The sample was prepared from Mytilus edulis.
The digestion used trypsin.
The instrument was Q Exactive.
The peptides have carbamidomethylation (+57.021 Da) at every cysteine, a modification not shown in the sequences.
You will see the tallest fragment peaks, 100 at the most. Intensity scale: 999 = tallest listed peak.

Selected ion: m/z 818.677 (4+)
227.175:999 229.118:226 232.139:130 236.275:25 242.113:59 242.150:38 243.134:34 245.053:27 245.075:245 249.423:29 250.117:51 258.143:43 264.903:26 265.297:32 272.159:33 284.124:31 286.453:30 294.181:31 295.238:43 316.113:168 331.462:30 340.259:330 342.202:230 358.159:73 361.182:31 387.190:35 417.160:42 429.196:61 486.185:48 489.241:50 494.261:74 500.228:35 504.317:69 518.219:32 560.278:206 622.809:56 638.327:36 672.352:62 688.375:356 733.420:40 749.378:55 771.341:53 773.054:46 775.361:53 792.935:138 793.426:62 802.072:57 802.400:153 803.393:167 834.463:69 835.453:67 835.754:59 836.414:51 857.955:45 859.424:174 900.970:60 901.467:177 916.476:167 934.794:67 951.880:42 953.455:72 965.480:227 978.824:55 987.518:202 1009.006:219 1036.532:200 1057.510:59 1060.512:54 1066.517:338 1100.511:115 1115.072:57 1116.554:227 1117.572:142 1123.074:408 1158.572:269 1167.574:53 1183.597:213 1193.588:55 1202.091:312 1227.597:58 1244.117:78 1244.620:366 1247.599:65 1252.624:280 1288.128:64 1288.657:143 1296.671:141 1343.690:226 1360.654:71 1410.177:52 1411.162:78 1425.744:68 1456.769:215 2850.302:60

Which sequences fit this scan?
ILLLDEATSALDSESEKLVQEALDKAQEGR [secure, 99%]

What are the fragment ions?
b2 227.175; y20++ 1123.074; y11 1244.620; y6 688.375; y19++ 1066.517; b3 340.259; y22++ 1202.091; y23++ 1252.624; y21++ 1158.572; int DE 245.075; int LLD 342.202; y17++ 965.480; y10 1116.554; int LD 229.118; y12 1343.690; y18++ 1009.006; y13 1456.769; y5 560.278; y9 987.518; int DEA 316.113; y8 916.476; y7 803.393; y14++ 792.935; y2 232.139; y23-NH3++ 1244.117; y9++ 494.261; int LDE 358.159; y24++ 1288.128; y12++ 672.352; int LDEA 429.196; y16++ 900.970; y19-H2O++ 1057.510; y11-NH3 1227.597; y11++ 622.809; y22-NH3++ 1193.588; y26++ 1410.177; y4 489.241; int EK 258.143; int DEAT 417.160; int SAL 272.159; y3 361.182